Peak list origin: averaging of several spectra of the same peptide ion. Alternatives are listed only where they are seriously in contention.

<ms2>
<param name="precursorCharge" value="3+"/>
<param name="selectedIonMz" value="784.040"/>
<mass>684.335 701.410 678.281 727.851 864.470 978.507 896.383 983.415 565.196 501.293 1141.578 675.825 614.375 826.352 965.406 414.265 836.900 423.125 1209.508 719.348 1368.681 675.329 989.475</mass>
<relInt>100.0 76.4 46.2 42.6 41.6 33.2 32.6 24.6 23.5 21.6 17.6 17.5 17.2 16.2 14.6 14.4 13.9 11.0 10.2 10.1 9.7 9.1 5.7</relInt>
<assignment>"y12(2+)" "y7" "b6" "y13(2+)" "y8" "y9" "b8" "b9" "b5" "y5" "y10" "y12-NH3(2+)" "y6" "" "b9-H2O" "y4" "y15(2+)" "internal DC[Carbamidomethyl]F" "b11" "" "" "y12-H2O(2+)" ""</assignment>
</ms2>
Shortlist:
* AADC[Carbamidomethyl]FLFASPEYNYSISGPLK - confident, 99%
PTMs: carbamidomethylation on C4
Formula: C108H156N24O33S
Stretches of unproven order: A1-F5, F7-A8, P10-E11, G18-K21

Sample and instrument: The sample derives from Zea mays. Dissociation method: CID.